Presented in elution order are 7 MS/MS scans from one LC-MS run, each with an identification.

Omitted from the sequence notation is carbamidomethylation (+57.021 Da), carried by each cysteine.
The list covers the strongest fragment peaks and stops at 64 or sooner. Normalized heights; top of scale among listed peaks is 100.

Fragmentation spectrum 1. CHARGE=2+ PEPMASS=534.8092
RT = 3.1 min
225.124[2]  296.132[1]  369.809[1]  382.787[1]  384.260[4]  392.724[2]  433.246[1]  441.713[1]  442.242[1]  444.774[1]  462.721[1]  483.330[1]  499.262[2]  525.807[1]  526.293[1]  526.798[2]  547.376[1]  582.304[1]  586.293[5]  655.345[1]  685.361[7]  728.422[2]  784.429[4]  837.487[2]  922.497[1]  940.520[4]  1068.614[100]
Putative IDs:
* KGVVVSGTHGK | 0.99
Chemical formula: C46H81N15O14
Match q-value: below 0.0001
From protein: Multifunctional fusion protein (murB, B2UPW2)
Position in protein: 116-126
Peaks accounted for:
384.260 → b(4)
392.724 → y(8)^2
433.246 → b(9)^2
442.242 → y(4)
483.330 → b(5)
499.262 → y(5)
525.807 → precursor-H2O^2
526.293 → precursor-NH3^2
586.293 → y(6)
685.361 → y(7)
728.422 → b(8)
784.429 → y(8)
922.497 → b(10)
940.520 → y(10)
1068.614 → precursor

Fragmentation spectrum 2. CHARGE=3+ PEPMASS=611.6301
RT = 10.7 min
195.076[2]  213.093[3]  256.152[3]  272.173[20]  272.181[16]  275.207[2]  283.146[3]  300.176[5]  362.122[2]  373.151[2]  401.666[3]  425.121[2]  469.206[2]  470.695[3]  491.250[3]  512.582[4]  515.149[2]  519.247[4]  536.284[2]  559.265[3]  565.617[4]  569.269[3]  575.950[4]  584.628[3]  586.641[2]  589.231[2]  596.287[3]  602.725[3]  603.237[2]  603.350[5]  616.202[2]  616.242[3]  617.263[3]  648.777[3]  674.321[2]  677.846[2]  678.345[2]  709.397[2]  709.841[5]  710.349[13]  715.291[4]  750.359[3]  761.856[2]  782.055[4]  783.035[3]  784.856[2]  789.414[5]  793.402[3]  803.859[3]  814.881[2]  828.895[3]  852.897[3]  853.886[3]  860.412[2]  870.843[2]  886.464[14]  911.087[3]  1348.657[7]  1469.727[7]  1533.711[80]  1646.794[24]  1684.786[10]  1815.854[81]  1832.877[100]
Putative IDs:
* WLDAM(+15.99)EGKPGNDDLKK | 0.99
Chemical formula: C79H125N21O27S
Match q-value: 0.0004
From protein: PA14 domain-containing protein (Amuc_1246, B2URI6)
Position in protein: 285-300
Peaks accounted for:
272.173 → a(2)
275.207 → y(2)
300.176 → b(2)
536.284 → y(10)^2
569.269 → b(5)-CH4SO
674.321 → y(12)^2
677.846 → y(13)-CH4SO^2
678.345 → y(13)-CH4SO^2+i
709.841 → y(13)^2
789.414 → y(7)
814.881 → y(15)-H2O^2
886.464 → y(8)
1533.711 → y(14)
1646.794 → y(15)
1832.877 → precursor

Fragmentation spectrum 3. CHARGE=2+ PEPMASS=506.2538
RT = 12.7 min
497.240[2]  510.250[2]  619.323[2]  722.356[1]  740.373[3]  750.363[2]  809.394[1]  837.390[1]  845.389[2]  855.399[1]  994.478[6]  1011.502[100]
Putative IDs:
* RDFSLMSR | 0.90
Chemical formula: C42H70N14O13S
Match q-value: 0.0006
From protein: RNA helicase (Amuc_0452, B2UNH8)
Position in protein: 351-358
Peaks accounted for:
619.323 → b(5)
722.356 → y(6)-H2O
740.373 → y(6)
750.363 → b(6)
809.394 → a(7)
837.390 → b(7)
855.399 → y(7)
1011.502 → precursor

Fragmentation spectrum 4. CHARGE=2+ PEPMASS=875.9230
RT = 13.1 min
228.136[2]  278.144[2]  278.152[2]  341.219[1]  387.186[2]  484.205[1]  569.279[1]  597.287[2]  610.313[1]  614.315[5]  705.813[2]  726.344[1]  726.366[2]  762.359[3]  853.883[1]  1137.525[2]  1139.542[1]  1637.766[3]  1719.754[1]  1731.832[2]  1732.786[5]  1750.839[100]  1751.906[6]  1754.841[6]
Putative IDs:
* LNLSGEPENAPDHVMK | 0.90
Chemical formula: C74H119N21O26S
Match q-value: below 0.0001
From protein: Uncharacterized protein (Amuc_0224, B2UMB8)
Position in protein: 79-94
Peaks accounted for:
228.136 → b(2)
278.152 → y(2)
341.219 → b(3)
569.279 → y(10)^2
597.287 → b(6)-NH3
614.315 → b(6)
705.813 → y(13)^2
726.366 → y(6)
762.359 → y(14)^2
1137.525 → y(10)
1637.766 → y(15)
1750.839 → precursor

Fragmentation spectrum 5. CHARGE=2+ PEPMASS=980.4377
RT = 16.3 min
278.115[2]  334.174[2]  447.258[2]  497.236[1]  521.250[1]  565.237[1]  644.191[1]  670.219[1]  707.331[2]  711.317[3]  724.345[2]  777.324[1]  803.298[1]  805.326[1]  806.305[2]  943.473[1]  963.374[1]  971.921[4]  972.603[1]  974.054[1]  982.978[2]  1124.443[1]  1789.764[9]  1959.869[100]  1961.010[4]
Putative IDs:
* AVYIYNICDHEQCFK | 0.90
Chemical formula: C87H126N22O26S2
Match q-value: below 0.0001
From protein: Saccharopine dehydrogenase (Amuc_0148, B2ULU8)
Position in protein: 323-337
Peaks accounted for:
334.174 → b(3)
447.258 → b(4)
565.237 → y(4)-NH3
707.331 → b(6)-NH3
711.317 → y(5)
805.326 → y(12)-NH3^2
971.921 → precursor-NH3^2
1789.764 → y(13)
1959.869 → precursor

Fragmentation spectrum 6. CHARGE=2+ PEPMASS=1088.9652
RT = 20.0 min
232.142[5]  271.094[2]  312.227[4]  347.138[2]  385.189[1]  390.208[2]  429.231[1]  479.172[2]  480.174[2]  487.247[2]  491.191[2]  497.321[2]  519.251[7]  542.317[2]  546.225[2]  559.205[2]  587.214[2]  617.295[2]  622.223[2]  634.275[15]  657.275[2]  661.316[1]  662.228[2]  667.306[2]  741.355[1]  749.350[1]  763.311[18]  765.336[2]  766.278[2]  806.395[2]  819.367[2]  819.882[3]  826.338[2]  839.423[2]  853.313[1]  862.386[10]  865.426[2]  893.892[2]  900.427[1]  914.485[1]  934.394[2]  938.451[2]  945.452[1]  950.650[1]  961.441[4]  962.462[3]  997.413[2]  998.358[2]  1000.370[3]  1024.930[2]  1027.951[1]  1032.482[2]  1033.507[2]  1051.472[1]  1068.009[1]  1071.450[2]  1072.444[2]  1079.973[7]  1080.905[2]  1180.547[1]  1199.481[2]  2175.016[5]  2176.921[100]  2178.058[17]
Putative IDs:
* GAMMSGSGSTMFAVVEDEGTGR | 0.99
Chemical formula: C87H141N25O34S3
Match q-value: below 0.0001
From protein: 4-diphosphocytidyl-2-C-methyl-D-erythritol kinase (ispE, B2URD5)
Position in protein: 234-255
Peaks accounted for:
232.142 → y(2)
390.208 → y(4)
519.251 → y(5)
622.223 → b(7)
634.275 → y(6)
763.311 → y(7)
766.278 → b(9)
862.386 → y(8)
893.892 → y(18)^2
961.441 → y(9)
998.358 → b(11)
1024.930 → y(20)^2
1032.482 → y(10)
1051.472 → y(21)-H2O^2
1079.973 → precursor-H2O^2
2176.921 → precursor

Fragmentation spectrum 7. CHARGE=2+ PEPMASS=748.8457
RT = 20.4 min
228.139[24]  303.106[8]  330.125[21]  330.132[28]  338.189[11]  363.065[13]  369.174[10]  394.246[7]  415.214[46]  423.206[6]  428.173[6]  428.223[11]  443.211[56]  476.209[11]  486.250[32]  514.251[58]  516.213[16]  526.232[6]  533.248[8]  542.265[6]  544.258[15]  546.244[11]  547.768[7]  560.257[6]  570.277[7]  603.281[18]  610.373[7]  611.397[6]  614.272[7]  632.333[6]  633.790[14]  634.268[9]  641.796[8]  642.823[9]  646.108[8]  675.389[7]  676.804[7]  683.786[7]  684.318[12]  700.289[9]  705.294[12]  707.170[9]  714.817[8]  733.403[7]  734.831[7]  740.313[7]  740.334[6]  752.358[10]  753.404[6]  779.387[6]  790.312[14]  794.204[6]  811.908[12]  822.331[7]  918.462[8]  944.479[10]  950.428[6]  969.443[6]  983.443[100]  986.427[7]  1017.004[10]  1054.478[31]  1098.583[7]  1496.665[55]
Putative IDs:
* DVDLAPSVCMFSR | 0.90
Chemical formula: C63H101N17O21S2
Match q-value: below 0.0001
From protein: Carbamoyltransferase (Amuc_1399, B2UKV0)
Position in protein: 301-313
Peaks accounted for:
330.132 → b(3)
443.211 → b(4)
514.251 → b(5)
641.796 → y(11)^2
700.289 → y(5)
740.334 → precursor-NH3^2
779.387 → b(8)-H2O
983.443 → y(8)
1054.478 → y(9)

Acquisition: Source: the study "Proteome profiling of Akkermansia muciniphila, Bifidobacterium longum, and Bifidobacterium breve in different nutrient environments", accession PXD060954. In terms of species, the sample is from Akkermansia muciniphila ATCC BAA-835. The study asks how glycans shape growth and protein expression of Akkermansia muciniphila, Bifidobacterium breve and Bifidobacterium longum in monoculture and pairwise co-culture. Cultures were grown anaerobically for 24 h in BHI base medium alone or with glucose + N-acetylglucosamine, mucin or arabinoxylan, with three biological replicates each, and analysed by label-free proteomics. Sample details: strain: ATCC BAA-835; treatment: monoculture; medium: BHI base medium; material: cell pellet; time: 24 h. Protease for the digest: trypsin. Data acquired on timsTOF Pro.